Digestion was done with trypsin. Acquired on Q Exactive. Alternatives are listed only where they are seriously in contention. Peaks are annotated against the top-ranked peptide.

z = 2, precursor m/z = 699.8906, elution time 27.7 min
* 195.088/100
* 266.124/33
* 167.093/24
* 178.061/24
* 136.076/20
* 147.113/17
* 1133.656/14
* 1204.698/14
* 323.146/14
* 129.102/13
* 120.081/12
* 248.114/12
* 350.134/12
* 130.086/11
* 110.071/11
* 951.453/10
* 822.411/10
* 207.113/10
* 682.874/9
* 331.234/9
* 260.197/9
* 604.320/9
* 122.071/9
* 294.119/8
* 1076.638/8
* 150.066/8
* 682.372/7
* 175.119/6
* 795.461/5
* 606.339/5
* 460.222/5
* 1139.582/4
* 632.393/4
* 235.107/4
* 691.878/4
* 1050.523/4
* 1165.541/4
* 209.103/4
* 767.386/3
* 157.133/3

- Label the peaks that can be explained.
  195.09,b_2
266.12,b_3
167.09,a_2
136.08,immonium Y
147.11,y_1
1133.66,y_11
1204.70,y_12
323.15,b_4
129.10,y_1-H2O
248.11,b_3-H2O
130.09,y_1-NH3
110.07,immonium H
331.23,y_3
260.20,y_2
604.32,b_7
1076.64,y_10
795.46,y_7
1139.58,b_12
632.39,y_6
209.10,internal HA
767.39,b_8

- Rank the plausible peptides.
  GHAGPALYSTLAIK (prob. 0.99)
Looks chimeric with: AYDVESEGGVAFR [z=2] - y_1 175.12, b_2 235.11, b_3 350.13, y_6 606.34, y_8 822.41, y_9 951.45, y_10 1050.52, y_11 1165.54